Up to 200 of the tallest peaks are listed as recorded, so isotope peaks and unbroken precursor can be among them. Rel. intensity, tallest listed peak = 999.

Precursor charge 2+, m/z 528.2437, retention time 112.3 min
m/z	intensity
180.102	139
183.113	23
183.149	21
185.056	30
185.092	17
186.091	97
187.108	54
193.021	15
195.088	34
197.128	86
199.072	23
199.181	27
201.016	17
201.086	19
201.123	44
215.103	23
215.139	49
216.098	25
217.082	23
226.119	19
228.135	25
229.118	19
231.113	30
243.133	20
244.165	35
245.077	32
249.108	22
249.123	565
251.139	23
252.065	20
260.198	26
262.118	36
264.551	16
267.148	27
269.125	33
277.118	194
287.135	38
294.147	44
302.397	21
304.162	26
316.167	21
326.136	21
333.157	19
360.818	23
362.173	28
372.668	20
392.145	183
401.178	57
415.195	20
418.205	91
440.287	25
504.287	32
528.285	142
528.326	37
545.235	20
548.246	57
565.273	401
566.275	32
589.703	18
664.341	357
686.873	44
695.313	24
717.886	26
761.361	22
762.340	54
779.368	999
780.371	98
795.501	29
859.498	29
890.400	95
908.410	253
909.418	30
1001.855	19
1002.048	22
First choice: FEDVFNER
Est. probability: 99%
Modified residues: none | Calculated mass: 1054.4720 Da | Neutral mass: 1054.473 Da | Specificity: one end was not made by the enzyme
Assignments: 187.108 int. DV-CO, 215.103 int. DV, 217.082 int. ED-CO, 245.077 int. ED, 249.123 a2, 262.118 int. FN, 277.118 b2, 287.135 y2-NH3, 304.162 y2, 362.173 int. DVF, 392.145 b3, 401.178 y3-NH3, 418.205 y3, 548.246 y4-NH3, 565.273 y4, 566.275 y4 isotope, 664.341 y5, 761.361 y6-H2O, 762.340 y6-NH3, 779.368 y6, 780.371 y6 isotope, 890.400 y7-H2O, 908.410 y7, 909.418 y7 isotope

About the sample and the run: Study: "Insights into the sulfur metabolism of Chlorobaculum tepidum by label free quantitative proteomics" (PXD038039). This one is from Chlorobaculum tepidum TLS. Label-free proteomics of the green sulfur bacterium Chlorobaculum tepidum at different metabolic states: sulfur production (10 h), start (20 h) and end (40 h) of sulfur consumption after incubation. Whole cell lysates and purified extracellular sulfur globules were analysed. Sample details: material: whole cell lysate; time: 40 hours post incubation. The peptides come from proteins digested with trypsin. Precursors were fragmented using HCD.